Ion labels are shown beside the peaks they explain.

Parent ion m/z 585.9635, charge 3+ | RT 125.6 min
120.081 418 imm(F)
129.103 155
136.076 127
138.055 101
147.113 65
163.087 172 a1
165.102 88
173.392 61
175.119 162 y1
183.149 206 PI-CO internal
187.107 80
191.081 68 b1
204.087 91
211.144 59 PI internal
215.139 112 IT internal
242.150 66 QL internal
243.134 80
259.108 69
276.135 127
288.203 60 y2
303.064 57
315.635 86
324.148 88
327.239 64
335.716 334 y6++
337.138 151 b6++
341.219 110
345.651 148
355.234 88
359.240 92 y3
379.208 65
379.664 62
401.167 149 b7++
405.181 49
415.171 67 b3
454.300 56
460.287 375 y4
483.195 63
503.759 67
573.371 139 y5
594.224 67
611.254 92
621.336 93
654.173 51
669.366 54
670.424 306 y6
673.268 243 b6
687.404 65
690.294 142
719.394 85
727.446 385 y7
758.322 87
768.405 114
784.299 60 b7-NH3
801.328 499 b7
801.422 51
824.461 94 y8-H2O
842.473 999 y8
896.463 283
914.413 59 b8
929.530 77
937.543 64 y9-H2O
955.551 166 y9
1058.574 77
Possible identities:
  (+43.01)-FSHSGNQLDGPITALR (0.85)
  something else (0.15)
Modified residues: carbamylation on the N-terminus
Molecular formula: C75H118N24O25
Precursor error: -0.8 ppm
Cleavages seen: 12 of 15
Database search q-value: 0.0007
Observed mass: 1754.869 Da

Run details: Fecal microbes isolated by differential centrifugation; triflic acid protein extraction, reduction, alkylation, trypsin digestion (or FP-probe streptavidin enrichment); C18 desalting; 4 h nano C18 gradient; Orbitrap Fusion DDA, MS1 120K, MS2 30K. Experimental condition: organism: human gut microbiota; material: fecal microbes (stool). Protease: trypsin. MS/MS on Orbitrap Fusion, fragmentation by HCD.